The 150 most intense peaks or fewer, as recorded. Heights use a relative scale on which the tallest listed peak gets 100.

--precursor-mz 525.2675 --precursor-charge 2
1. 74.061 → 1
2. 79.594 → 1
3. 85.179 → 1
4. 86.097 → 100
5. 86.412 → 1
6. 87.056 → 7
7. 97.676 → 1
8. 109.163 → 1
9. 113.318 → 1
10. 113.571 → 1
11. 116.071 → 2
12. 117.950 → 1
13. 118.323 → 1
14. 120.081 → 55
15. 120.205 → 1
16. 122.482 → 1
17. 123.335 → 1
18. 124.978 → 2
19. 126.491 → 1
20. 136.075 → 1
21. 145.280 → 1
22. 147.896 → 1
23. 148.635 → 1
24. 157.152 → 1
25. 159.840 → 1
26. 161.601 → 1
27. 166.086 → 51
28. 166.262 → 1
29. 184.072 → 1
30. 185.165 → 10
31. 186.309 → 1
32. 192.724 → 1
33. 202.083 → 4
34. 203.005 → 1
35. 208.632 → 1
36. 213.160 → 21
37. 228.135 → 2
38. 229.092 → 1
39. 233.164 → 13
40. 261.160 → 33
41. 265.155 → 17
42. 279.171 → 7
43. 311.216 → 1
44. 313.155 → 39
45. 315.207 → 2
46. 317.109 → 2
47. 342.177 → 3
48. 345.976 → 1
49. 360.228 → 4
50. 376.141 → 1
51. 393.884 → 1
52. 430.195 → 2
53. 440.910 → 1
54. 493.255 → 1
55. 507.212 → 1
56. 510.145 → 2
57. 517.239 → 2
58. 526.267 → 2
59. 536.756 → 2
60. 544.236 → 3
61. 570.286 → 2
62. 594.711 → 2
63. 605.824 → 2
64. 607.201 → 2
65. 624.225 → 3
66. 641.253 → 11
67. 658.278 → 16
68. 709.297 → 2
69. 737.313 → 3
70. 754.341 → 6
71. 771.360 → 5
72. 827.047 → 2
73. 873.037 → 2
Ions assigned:
m/z 86.097: imm(L/I)
m/z 120.081: imm(F)
m/z 166.086: y1
m/z 261.160: y2-H2O
m/z 658.278: b6
m/z 641.253: b6-NH3
m/z 279.171: y2
m/z 87.056: a1
m/z 754.341: b7-NH3
m/z 771.360: b7
m/z 202.083: b2
m/z 544.236: b5
m/z 342.177: int. LNN
m/z 430.195: b4
m/z 317.109: b3
m/z 228.135: int. LN
m/z 229.092: int. NN
m/z 184.072: b2-H2O
Likeliest peptide: NSDLNNLLF
Certainty: very high, 99%
Mods: none
Molecular formula: C46H72N12O16
Explained intensity: 64%
Taxon: Homo sapiens

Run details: Taxonomy: Homo sapiens. The sample: material: lung tumor tissue; clinical group: non-small cell lung carcinoma; extract: MHC class I immunoprecipitation (W6/32), eluted peptides. The workflow contained no protease digestion step. Instrument | orbitrap.